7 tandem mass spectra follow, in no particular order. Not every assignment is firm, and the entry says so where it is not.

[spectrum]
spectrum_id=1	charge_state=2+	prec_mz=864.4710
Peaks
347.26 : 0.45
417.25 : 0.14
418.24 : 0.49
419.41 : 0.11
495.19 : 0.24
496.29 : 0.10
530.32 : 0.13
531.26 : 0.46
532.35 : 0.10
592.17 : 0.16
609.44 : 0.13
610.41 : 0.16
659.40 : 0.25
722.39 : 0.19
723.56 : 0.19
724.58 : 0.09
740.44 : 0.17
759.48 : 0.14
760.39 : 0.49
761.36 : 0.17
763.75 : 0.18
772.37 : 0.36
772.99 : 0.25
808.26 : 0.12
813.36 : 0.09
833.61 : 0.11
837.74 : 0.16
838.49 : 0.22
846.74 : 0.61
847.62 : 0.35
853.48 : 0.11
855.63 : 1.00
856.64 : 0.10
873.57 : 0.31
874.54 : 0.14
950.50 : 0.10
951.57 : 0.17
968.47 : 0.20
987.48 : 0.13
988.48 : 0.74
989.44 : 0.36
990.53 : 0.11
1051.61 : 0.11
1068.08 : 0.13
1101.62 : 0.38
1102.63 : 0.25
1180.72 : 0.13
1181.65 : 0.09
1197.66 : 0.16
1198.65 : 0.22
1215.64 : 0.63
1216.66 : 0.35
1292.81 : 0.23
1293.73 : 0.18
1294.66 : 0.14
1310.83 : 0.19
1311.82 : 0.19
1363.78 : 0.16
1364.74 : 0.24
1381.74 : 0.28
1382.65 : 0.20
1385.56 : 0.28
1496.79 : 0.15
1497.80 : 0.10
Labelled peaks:
m/z 347.26: y3 +N[Deamidated]GR
m/z 418.24: y4 +A
m/z 531.26: y5 +I
m/z 659.40: y6 +Q
m/z 760.39: y7 +T
m/z 873.57: y8 +L
m/z 988.48: y9 +D
m/z 1101.62: y10 +L
m/z 1215.64: y11 +N
m/z 772.37: y15^2
m/z 740.44: b8
m/z 968.47: b10 +DL
m/z 1197.66: b12 +TQ
m/z 1310.83: b13 +I
m/z 1381.74: b14 +A
m/z 1496.79: b15 +N[Deamidated]
m/z 1198.65: y11-NH3
m/z 609.44: b7-H2O
m/z 610.41: b7-NH3
m/z 722.39: b8-H2O
m/z 838.49: b9-NH3
m/z 950.50: b10-H2O
m/z 951.57: b10-NH3
m/z 1051.61: b11-H2O
m/z 1180.72: b12-NH3
m/z 1292.81: b13-H2O
m/z 1363.78: b14-H2O
m/z 1364.74: b14-NH3
m/z 855.63: precursor-H2O^2
m/z 419.41: y4 M+1
m/z 532.35: y5 M+1
m/z 761.36: y7 M+1
m/z 874.54: y8 M+1
m/z 989.44: y9 M+1
m/z 1102.63: y10 M+1
m/z 1181.65: b12-NH3 M+1
m/z 1216.66: y11 M+1
m/z 1382.65: b14 M+1
m/z 1497.80: b15 M+1
ID: LAGTGLNLDLTQIAN[Deamidated]GR [probable, 95%]
Chemical formula: C73H126N22O26
Error: +3.5 ppm
Share of listed intensity explained: 71%
Residues the ladder does not order: L1-A2, G3-L6, G16-R17

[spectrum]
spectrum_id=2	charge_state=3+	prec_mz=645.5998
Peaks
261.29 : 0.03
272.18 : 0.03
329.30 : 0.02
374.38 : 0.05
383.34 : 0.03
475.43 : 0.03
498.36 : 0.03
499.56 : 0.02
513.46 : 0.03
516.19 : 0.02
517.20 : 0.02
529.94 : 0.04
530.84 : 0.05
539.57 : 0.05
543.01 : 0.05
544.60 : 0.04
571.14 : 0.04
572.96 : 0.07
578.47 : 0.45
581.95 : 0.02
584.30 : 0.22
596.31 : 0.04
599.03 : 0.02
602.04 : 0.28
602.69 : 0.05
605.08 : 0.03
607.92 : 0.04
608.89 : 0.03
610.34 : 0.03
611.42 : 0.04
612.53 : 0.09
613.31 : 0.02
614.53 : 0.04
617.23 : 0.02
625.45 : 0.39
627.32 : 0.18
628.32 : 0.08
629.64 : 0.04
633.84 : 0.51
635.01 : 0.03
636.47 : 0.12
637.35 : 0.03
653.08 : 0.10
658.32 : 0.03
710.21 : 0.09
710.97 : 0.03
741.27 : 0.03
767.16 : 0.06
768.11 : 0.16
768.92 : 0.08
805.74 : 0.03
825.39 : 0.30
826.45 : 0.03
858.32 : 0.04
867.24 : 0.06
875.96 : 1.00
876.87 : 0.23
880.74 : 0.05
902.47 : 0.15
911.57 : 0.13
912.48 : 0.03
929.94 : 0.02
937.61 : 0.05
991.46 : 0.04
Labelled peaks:
m/z 578.47: y5
m/z 653.08: y12^2
m/z 710.21: y13^2 +D
m/z 768.11: y14^2 +D
m/z 825.39: y15^2 +D
m/z 875.96: y16^2 +T
m/z 584.30: y16^3
m/z 911.57: y17^2 +A
m/z 516.19: b5
m/z 991.46: b10
m/z 902.47: y17-H2O^2
m/z 602.04: y11^2 or y17-H2O^3
ID: LATDDDTGSN[Deamidated]NHDNETSK [unlikely, 30%]; LATDDDTGSNNHDN[Deamidated]ETSK [unlikely, 10%]; LATDDDTGSNN[Deamidated]HDNETSK [unlikely, 10%]; none of these [possible, 50%]
Localization is not certain.

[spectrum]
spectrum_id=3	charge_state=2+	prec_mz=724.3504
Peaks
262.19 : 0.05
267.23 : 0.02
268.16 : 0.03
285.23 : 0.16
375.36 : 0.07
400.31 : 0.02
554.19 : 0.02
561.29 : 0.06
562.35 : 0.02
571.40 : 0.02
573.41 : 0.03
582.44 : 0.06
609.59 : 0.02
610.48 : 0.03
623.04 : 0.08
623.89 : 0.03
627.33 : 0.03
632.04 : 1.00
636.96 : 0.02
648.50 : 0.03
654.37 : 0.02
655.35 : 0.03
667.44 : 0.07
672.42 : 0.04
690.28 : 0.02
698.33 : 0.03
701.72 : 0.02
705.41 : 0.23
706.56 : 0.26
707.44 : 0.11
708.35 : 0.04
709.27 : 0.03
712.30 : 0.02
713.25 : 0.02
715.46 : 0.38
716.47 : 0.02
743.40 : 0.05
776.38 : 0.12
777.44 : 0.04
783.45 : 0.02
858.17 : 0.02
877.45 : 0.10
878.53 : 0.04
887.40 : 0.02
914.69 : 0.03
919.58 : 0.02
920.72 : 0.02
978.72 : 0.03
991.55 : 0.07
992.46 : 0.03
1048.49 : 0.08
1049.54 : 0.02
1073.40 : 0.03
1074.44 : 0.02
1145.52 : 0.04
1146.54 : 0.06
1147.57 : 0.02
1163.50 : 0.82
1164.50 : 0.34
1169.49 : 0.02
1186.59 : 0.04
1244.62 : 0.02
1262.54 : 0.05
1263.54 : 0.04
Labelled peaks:
m/z 262.19: y2 +SR
m/z 375.36: y3 +L
m/z 561.29: y4 +W
m/z 648.50: y5 +S
m/z 705.41: y6 +G
m/z 776.38: y7 +A
m/z 877.45: y8 +T
m/z 991.55: y9 +N
m/z 1048.49: y10 +G
m/z 1163.50: y11 +N[Deamidated]
m/z 582.44: y11^2
m/z 632.04: y12^2 +V
m/z 667.44: y13^2 +A
m/z 285.23: b3 +NAV
m/z 400.31: b4 +N[Deamidated]
m/z 672.42: b7 +GNT
m/z 743.40: b8 +A
m/z 887.40: b10 +GS
m/z 1073.40: b11 +W
m/z 1186.59: b12 +L
m/z 1145.52: y11-H2O
m/z 1146.54: y11-NH3
m/z 1244.62: y12-H2O
m/z 267.23: b3-H2O
m/z 268.16: b3-NH3
m/z 554.19: b6-NH3
m/z 654.37: b7-H2O
m/z 655.35: b7-NH3
m/z 783.45: b9-NH3
m/z 1169.49: b12-NH3
m/z 715.46: precursor-H2O^2
m/z 562.35: y4 M+1
m/z 777.44: y7 M+1
m/z 878.53: y8 M+1
m/z 992.46: y9 M+1
m/z 1049.54: y10 M+1
m/z 1074.44: b11 M+1
m/z 1147.57: y11-NH3 M+1
m/z 1164.50: y11 M+1
ID: NAVN[Deamidated]GNTAGSWLSR [confident, 99%]
Chemical formula: C60H94N20O22
Error: +0.8 ppm
Share of listed intensity explained: 80%
Residues the ladder does not order: S13-R14

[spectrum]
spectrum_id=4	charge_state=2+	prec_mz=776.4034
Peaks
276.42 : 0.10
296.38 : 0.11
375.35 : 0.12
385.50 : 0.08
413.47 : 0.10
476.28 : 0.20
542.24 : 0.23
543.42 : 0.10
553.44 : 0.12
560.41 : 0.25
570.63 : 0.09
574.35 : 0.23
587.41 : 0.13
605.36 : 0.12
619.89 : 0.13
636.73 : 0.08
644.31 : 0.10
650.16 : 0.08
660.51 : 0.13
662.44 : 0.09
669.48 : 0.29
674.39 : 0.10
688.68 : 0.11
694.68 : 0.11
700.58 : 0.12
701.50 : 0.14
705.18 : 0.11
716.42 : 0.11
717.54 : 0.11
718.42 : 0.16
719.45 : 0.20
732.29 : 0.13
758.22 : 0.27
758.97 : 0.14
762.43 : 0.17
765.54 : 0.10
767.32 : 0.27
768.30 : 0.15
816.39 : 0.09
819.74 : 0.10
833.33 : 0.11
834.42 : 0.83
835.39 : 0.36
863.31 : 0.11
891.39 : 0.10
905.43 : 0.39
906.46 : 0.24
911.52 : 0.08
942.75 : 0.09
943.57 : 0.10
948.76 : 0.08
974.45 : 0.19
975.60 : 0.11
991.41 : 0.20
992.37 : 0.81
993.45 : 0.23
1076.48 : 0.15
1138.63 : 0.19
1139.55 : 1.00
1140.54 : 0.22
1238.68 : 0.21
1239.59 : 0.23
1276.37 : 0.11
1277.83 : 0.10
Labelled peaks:
m/z 375.35: y3 +VTR
m/z 476.28: y4 +T
m/z 605.36: y5 +E
m/z 719.45: y6 +N
m/z 834.42: y7 +N[Deamidated]
m/z 905.43: y8 +A
m/z 992.37: y9 +S
m/z 1139.55: y10 +F
m/z 1238.68: y11 +V
m/z 619.89: y11^2
m/z 669.48: y12^2 +V
m/z 560.41: b5
m/z 718.42: b7 +SA
m/z 1076.48: b10 +N[Deamidated]NE
m/z 974.45: y9-H2O
m/z 542.24: b5-H2O
m/z 385.50: a4
m/z 816.39: b8-NH3 or y7-H2O
m/z 767.32: precursor-H2O^2
m/z 543.42: b5-H2O M+1
m/z 835.39: y7 M+1
m/z 906.46: y8 M+1
m/z 975.60: y9-H2O M+1
m/z 993.45: y9 M+1
m/z 1140.54: y10 M+1
ID: ITVVFSAN[Deamidated]NETVTR [probable, 95%]
Chemical formula: C67H110N18O24
Error: -1.2 ppm
Share of listed intensity explained: 59%
Residues the ladder does not order: I1-T2, V12-R14

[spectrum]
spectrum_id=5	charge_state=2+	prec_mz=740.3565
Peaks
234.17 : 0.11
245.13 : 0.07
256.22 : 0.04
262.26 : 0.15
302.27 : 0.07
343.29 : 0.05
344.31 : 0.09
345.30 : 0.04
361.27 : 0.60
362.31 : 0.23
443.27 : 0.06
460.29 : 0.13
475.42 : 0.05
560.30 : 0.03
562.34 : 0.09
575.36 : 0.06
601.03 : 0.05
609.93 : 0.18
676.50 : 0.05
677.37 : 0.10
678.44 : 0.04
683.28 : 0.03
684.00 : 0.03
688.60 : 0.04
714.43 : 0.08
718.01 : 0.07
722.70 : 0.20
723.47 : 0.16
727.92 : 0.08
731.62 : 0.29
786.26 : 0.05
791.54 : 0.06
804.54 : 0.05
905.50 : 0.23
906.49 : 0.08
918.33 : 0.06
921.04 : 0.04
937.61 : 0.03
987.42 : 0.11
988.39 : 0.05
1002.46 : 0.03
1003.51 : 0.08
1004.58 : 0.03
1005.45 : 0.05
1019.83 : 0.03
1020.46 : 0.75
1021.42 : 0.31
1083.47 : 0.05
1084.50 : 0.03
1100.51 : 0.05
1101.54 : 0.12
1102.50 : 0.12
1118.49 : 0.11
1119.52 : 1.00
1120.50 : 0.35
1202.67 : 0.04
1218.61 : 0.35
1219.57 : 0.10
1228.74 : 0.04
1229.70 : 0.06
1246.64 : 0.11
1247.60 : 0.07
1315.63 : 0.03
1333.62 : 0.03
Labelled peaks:
m/z 475.42: y4
m/z 562.34: y5 +S
m/z 676.50: y6 +N
m/z 791.54: y7 +N[Deamidated]
m/z 905.50: y8 +N
m/z 1020.46: y9 +D
m/z 1119.52: y10 +V
m/z 560.30: y10^2
m/z 1218.61: y11 +V
m/z 609.93: y11^2
m/z 683.28: y12^2 +F
m/z 262.26: b2 +NF
m/z 361.27: b3 +V
m/z 460.29: b4 +V
m/z 575.36: b5 +D
m/z 918.33: b8 +NN[Deamidated]N
m/z 1005.45: b9 +S
m/z 1118.49: b10 +I
m/z 1246.64: b11 +Q
m/z 1333.62: b12 +S
m/z 1002.46: y9-H2O
m/z 1003.51: y9-NH3
m/z 245.13: b2-NH3
m/z 343.29: b3-H2O
m/z 443.27: b4-NH3
m/z 987.42: b9-H2O
m/z 1100.51: b10-H2O
m/z 1229.70: b11-NH3
m/z 1315.63: b12-H2O
m/z 234.17: y2 or a2
m/z 344.31: y3-H2O or b3-NH3
m/z 1101.54: b10-NH3 or y10-H2O
m/z 731.62: precursor-H2O^2
m/z 906.49: y8 M+1
m/z 1004.58: y9-NH3 M+1
m/z 1021.42: y9 M+1
m/z 1120.50: y10 M+1
m/z 1219.57: y11 M+1
m/z 1247.60: b11 M+1
ID: NFVVDNN[Deamidated]NSIQSK [possible, 60%]; NFVVDNNN[Deamidated]SIQSK [unlikely, 35%]
Localization is not certain.

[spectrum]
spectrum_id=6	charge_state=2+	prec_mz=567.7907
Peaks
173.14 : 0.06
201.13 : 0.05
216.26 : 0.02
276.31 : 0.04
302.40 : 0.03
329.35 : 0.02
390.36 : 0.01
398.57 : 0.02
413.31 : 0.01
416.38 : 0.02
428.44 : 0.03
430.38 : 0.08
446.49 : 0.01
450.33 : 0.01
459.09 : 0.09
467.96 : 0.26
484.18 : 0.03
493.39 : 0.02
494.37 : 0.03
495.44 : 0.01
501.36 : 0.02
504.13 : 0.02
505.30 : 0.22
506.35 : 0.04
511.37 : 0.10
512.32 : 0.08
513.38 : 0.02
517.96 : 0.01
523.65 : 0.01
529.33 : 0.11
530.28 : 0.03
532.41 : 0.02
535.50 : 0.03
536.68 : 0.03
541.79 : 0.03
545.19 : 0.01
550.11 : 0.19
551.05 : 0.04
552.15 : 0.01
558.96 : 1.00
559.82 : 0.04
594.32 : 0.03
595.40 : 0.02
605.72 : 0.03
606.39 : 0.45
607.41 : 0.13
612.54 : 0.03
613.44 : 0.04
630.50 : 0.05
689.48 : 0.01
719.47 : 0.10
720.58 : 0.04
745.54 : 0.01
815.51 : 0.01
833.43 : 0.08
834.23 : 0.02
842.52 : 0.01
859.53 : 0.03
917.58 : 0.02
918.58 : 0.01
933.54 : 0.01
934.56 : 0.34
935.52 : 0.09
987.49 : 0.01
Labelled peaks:
m/z 276.31: y2 +TR
m/z 505.30: y4 +N[Deamidated]N
m/z 606.39: y5 +T
m/z 719.47: y6 +L
m/z 833.43: y7 +N
m/z 934.56: y8 +T
m/z 467.96: y8^2
m/z 201.13: b2 +TV
m/z 302.40: b3 +T
m/z 529.33: b5 +NL
m/z 630.50: b6 +T
m/z 859.53: b8 +N[Deamidated]N
m/z 917.58: y8-NH3
m/z 459.09: y8-H2O^2
m/z 511.37: b5-H2O
m/z 612.54: b6-H2O
m/z 613.44: b6-NH3
m/z 173.14: a2
m/z 501.36: a5
m/z 558.96: precursor-H2O^2
m/z 506.35: y4 M+1
m/z 530.28: b5 M+1
m/z 607.41: y5 M+1
m/z 720.58: y6 M+1
m/z 834.23: y7 M+1
m/z 918.58: y8-NH3 M+1
m/z 935.52: y8 M+1
ID: TVTNLTN[Deamidated]NTR [likely, 75%]; TVTNLTNN[Deamidated]TR [unlikely, 25%]
Localization is not certain.

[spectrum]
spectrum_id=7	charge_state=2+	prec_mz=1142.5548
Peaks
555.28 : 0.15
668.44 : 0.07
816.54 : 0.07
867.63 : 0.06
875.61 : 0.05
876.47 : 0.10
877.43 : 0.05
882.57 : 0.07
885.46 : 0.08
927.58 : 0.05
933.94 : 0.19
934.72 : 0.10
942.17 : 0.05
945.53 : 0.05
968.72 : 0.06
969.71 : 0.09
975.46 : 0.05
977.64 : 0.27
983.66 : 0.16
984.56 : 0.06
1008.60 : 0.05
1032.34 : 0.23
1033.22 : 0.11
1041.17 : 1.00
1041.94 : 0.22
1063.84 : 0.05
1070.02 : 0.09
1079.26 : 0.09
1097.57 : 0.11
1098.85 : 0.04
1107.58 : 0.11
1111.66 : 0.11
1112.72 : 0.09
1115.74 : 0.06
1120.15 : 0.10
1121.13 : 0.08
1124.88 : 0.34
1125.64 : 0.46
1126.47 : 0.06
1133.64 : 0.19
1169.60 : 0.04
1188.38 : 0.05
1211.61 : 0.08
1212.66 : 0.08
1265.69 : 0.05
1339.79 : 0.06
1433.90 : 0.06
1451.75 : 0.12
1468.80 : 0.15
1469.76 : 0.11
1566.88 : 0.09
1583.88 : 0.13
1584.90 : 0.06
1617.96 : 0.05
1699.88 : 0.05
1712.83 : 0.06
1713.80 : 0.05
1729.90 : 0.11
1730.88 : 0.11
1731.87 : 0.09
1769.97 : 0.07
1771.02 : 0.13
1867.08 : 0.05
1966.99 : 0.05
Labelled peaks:
m/z 555.28: y5
m/z 668.44: y6 +I
m/z 882.57: y8 +TL
m/z 983.66: y9 +T
m/z 1097.57: y10 +N
m/z 1211.61: y11 +N
m/z 1339.79: y12 +K
m/z 1468.80: y13 +E
m/z 1583.88: y14 +D
m/z 1769.97: y16 +AD
m/z 885.46: y16^2
m/z 942.17: y17^2 +I
m/z 977.64: y18^2 +A
m/z 816.54: b8
m/z 945.53: b9 +E
m/z 1729.90: b16
m/z 1867.08: b17 +H
m/z 933.94: b17^2
m/z 1041.17: b19^2 +VN[Deamidated]
m/z 1451.75: y13-NH3
m/z 1566.88: y14-NH3
m/z 876.47: y16-H2O^2
m/z 968.72: y18-H2O^2
m/z 1169.60: b11-H2O
m/z 1712.83: b16-NH3
m/z 1133.64: precursor-H2O^2
m/z 984.56: y9 M+1
m/z 1469.76: y13 M+1
m/z 1584.90: y14 M+1
m/z 1713.80: b16-NH3 M+1
m/z 1730.88: b16 M+1
ID: TNDAIADDEKNNTTLIHVN[Deamidated]GK [probable, 95%]
Chemical formula: C94H154N28O38
Error: -1.2 ppm
Share of listed intensity explained: 54%
Residues the ladder does not order: T1-D3, A6-D7, T14-L15, V18-N19, G20-K21

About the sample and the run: Organisms in this study: Bathymodiolus thermophilus and Bathymodiolus azoricus. Sample conditions: material: gill tissue. Enzyme used for proteolysis: trypsin. Fragment m/z values are accurate only to about 0.5.